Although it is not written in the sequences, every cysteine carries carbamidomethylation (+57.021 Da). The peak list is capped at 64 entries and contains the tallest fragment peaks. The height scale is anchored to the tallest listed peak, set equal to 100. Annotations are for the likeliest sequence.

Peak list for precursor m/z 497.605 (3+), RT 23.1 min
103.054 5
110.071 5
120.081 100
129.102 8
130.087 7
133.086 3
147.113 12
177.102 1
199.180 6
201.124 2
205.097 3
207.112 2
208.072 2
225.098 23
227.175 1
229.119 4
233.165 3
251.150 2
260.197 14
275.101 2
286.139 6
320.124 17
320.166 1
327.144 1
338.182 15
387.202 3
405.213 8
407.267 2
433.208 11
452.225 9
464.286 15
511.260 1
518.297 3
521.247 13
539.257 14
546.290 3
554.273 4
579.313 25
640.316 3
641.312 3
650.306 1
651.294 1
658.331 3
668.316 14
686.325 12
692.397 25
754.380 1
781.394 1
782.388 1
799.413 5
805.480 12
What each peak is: 147.113 [y1], 260.197 [y2], 407.267 [y3], 464.286 [y4], 579.313 [y5], 692.397 [y6], 805.480 [y7], 225.098 [b2], 338.182 [b3], 452.225 [b4], 539.257 [b5], 686.325 [b6], 799.413 [b7], 129.102 [y1-H2O], 130.087 [y1-NH3], 521.247 [b5-H2O], 668.316 [b6-H2O], 781.394 [b7-H2O], 782.388 [b7-NH3], 511.260 [a5], 658.331 [a6], 177.102 [int(GF-CO)], 199.180 [int(LI-CO)], 201.124 [int(ID-CO)], 205.097 [int(GF)], 227.175 [int(LI)], 229.119 [int(ID)], 251.150 [int(HL)], 286.139 [int(IDG)], 320.124 [int(DGF)], 433.208 [int(IDGF)], 110.071 [immonium H], 120.081 [immonium F]
First choice: SHLNSFLIDGFIK
Posterior probability: 0.99
Mods: none
Protein: Flagellar protein FliL (fliL, A0AB37V1A8)
Observed mass: 1489.793 Da

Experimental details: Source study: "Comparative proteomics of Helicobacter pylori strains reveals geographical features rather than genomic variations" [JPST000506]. Conditions of this sample: organism: Helicobacter pylori. Proteolytic enzyme: trypsin.